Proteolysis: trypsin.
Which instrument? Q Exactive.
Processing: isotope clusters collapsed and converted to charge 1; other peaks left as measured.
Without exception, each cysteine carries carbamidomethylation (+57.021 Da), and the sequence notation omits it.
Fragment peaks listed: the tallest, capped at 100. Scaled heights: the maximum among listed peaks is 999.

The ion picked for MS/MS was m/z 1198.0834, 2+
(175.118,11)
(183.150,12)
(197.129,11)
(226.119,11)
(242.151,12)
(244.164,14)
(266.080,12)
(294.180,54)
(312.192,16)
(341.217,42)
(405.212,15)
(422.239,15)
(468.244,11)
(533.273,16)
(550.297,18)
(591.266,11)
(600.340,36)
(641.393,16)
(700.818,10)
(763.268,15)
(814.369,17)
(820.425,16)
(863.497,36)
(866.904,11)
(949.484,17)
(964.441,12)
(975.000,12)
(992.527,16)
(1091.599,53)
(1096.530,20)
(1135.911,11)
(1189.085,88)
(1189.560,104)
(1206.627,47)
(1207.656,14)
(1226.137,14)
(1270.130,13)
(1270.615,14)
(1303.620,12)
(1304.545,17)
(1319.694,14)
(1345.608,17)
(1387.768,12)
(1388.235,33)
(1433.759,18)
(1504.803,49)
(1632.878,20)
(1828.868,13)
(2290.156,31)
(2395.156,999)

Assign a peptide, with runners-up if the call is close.
WMENSDKANLDVESLLQQFK (near certain, 99%)

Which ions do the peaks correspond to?
294.180 (y2), 405.212 (y3-NH3), 422.239 (y3), 533.273 (y4-NH3), 550.297 (y4), 763.268 (b6), 863.497 (y7), 866.904 (b15 2+), 975.000 (y17 2+), 992.527 (y8), 1091.599 (y9), 1096.530 (y19-NH3 2+), 1189.085 (precursor-H2O 2+), 1189.560 (precursor-NH3 2+), 1206.627 (y10), 1304.545 (b11), 1433.759 (y12), 1504.803 (y13), 1632.878 (y14), 1828.868 (b16-NH3), 2395.156 (precursor)